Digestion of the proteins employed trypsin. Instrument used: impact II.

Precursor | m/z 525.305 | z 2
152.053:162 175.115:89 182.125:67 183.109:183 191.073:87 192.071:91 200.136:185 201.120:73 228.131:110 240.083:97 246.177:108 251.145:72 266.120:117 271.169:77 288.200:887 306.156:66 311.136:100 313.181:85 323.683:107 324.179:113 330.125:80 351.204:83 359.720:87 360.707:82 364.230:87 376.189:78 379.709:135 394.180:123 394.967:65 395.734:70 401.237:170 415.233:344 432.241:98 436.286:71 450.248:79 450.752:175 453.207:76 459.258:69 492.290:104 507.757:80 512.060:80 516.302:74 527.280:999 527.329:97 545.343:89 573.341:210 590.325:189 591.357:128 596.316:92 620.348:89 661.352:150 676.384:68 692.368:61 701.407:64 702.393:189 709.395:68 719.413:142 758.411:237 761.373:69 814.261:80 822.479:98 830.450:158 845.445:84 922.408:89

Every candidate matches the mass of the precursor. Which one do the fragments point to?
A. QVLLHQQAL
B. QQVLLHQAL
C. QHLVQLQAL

Option A.

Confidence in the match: 0.99
Fragment ions: 200.14 [a2], 228.13 [b2], 351.20 [b6-18(2+)], 364.23 [LLH internal], 394.18 [HQQ internal], 415.23 [b7-18(2+)], 436.29 [b4-18], 450.75 [b8-18(2+)], 459.26 [y4], 492.29 [LLHQ internal], 516.30 [prec-18(2+)], 573.34 [b5-18], 591.36 [b5], 596.32 [y5], 692.37 [y6-17], 701.41 [b6-18], 702.39 [b6-17], 709.40 [y6], 719.41 [b6], 822.48 [y7], 830.45 [b7-17]